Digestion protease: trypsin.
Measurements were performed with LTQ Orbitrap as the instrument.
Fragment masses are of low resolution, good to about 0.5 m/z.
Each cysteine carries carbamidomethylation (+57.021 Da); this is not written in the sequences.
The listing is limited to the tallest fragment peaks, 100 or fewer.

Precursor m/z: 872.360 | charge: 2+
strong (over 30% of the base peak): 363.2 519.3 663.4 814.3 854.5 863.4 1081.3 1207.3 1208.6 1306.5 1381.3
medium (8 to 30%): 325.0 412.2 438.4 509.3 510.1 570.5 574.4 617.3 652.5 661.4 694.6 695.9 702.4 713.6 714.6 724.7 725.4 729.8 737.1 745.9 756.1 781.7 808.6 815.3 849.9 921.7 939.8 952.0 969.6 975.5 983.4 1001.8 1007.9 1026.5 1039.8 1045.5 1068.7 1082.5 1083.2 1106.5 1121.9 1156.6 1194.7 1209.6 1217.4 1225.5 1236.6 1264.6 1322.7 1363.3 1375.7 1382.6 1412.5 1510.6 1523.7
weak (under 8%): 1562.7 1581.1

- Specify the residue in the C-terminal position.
  Lysine (K)

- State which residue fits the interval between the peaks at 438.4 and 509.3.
  That is a gap of 70.9, so it matches alanine (A) (residue mass 71.0).

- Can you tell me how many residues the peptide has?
  Residues: 17.

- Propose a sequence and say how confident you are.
  [-17.0265]-QAAALAS[+79.9663]M[+15.9949]EEGSGVESK (very high, 99%)

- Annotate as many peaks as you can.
  b4 = 325.0 | y3 = 363.2 | b5 = 438.4 | b6 = 509.3 | y5 = 519.3 | y13-98^2 = 661.4 | y7 = 663.4 | b8-98 = 725.4 | y14^2 = 745.9 | b9-98 = 854.5 | parent-18^2 = 863.4 | b10-98 = 983.4 | b10 = 1081.3 | y12-98 = 1208.6 | y12-98 13C = 1209.6 | y11-18 = 1217.4 | b12 = 1225.5 | b13-18 = 1264.6 | y12 = 1306.5 | b14 = 1381.3 | b15-98 = 1412.5 | b15 = 1510.6

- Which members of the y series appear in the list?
  y3, y5, y7, y12 and y14.